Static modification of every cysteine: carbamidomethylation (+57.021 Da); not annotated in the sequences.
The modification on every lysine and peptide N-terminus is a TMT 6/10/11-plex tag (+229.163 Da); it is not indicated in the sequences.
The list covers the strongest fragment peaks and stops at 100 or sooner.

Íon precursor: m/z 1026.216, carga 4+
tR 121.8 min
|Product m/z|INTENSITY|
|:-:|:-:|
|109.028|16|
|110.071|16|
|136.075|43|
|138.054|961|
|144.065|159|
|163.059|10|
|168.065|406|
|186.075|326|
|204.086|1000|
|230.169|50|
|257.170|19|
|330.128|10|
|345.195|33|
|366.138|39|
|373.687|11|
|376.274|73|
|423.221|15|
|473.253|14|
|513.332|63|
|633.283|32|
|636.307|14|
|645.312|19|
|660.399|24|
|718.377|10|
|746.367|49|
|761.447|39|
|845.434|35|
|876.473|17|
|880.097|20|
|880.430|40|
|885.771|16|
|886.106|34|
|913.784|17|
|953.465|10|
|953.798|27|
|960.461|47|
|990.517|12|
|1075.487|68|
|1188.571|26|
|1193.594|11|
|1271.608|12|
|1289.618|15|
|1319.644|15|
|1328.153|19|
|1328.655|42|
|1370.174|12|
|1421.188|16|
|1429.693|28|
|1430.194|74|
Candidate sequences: {"DQCIVDDITYNVNDTFHK with an N-glycan of about 1445 Da, composition not settled, taking the precursor as the M+2 isotope peak": "90%"}
Annotation: 204.086: ox HexNAc, 138.054: ox HexNAc fragment, 168.065: ox HexNAc-2H2O, 186.075: ox HexNAc-H2O, 144.065: ox HexNAc fragment, 1430.194: Y1(2+)+i, 376.274: y1, 1075.487: b7, 513.332: y2, 230.169: whole tag, 746.367: b4, 960.461: b6, 136.075: immonium Y, 1328.655: Y0(2+)+i, 761.447: y4, 366.138: ox HexHexNAc, 845.434: b5, 886.106: Y0(3+)+i, 345.195: b1, 633.283: b3, 1429.693: Y1(2+), 953.798: Y1(3+)+i, 1188.571: b8, 660.399: y3, 1328.153: Y0(2+), 257.170: y2(2+), 876.473: y5, 110.071: immonium H, 885.771: Y0(3+), 1289.618: b9, 473.253: b2, 1271.608: b9-H2O, 990.517: y6, 953.465: Y1(3+), 718.377: a4, 330.128: VDD internal

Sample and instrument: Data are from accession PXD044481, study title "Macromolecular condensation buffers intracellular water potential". Sample: Mus musculus. Sample conditions: material: primary lung fibroblasts; tmt channels: control, hypoosmotic, hyperosmotic, low temperature, high temperature (duplicates) mixed in one run. Proteolysis: trypsin. Mass spectrometer Q Exactive, fragmentation HCD.